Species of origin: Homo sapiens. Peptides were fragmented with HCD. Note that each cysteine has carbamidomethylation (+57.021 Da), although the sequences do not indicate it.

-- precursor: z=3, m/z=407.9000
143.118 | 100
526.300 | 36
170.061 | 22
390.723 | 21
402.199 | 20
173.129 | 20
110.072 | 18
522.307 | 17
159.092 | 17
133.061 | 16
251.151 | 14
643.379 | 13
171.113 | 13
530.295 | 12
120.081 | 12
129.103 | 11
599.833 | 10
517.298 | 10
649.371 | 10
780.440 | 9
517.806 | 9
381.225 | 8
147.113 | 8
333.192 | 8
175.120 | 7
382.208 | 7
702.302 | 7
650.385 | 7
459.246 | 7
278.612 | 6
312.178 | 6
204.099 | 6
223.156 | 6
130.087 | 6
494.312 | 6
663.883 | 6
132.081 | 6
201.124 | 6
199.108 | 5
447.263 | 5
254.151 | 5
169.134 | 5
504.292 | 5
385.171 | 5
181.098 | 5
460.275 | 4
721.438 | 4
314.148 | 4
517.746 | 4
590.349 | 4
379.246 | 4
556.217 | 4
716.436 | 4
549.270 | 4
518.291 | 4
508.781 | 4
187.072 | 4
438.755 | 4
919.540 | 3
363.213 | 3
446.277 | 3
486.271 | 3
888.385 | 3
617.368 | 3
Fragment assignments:
133.061 y1 +N
204.099 y2 +A
402.199 y4 +PT
530.295 y5 +K
643.379 y6 +L
780.440 y7 +H
390.723 y7++
447.263 y8++ +L
526.300 y10++ +GT
171.113 b2 +GI
187.072 y2-NH3
385.171 y4-NH3
382.208 y7-NH3++
438.755 y8-NH3++
517.298 y10-H2O++
143.118 a2
181.098 internal PT-H2O
199.108 internal PT
223.156 internal LH-CO
251.151 internal LH
379.246 internal HLK
110.072 Imm-H
Shortlist: {"GIGTLHLKPTAN": "90%"}
Modifications: none
Calculated mass: 1220.6877 Da
Mass error: -7.8 ppm
Cleavages seen: 8 of 11
Protein: Nuclear pore complex protein Nup50 (NUP50, Q9UKX7)
Position in protein: 377-388